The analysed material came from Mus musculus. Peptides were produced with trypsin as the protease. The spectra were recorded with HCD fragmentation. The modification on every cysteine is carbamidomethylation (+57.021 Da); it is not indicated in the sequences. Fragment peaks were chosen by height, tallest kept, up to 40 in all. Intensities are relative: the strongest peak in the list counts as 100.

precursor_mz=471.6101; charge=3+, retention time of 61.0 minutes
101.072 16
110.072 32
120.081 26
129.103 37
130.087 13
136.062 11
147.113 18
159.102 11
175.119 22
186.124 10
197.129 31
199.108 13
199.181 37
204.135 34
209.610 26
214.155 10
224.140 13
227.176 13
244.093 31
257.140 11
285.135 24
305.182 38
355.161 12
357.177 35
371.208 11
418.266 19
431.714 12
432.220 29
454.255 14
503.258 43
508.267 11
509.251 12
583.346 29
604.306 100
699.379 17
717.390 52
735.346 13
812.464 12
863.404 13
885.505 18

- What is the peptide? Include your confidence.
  {"IINELILTAQER": "99%"}

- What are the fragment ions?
  175.119 y1 +R | 432.220 y3 +QE | 503.258 y4 +A | 604.306 y5 +T | 717.390 y6 +L | 227.176 b2 +II | 583.346 b5 +NEL | 699.379 y6-H2O | 812.464 y7-H2O | 199.181 a2 | 357.177 internal INE | 101.072 Imm-Q

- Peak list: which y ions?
  y1, y3, y4, y5 and y6.